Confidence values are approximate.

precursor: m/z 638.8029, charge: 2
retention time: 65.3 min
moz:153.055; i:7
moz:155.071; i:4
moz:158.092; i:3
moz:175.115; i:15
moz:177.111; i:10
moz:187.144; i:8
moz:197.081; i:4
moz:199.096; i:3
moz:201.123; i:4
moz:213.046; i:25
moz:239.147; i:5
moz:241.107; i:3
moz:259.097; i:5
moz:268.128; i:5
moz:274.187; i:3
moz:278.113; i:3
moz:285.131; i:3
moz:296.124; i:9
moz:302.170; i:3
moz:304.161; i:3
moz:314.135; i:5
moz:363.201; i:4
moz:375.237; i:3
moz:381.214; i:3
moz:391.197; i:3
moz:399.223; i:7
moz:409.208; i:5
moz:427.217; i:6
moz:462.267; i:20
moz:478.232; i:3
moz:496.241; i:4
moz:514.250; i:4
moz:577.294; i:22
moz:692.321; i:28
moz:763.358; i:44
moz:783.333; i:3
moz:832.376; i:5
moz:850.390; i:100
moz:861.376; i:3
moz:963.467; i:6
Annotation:
y1-NH3: 158.092
internal-LS: 201.123
y2: 274.187
b3-H2O: 296.124
internal-TLS: 302.170
b3: 314.135
y3: 375.237
a4: 399.223
b4-H2O: 409.208
b4: 427.217
y4: 462.267
b5-H2O: 496.241
b5: 514.250
y5: 577.294
y6: 692.321
y7: 763.358
y8-H2O: 832.376
y8: 850.390
y9: 963.467
Likeliest peptide: [Gln->pyro-Glu]-QTTLSADDSTVR, 0.99
Molecular formula: C51H85N15O23 | Error: -2.4 ppm | Share of listed intensity explained: 70% | Observed mass: 1275.591 Da

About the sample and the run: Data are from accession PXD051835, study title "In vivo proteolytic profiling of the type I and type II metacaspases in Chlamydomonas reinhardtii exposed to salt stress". Material from Chlamydomonas reinhardtii was analysed. Protein cleavage by trypsin. Instrument | Q Exactive HF.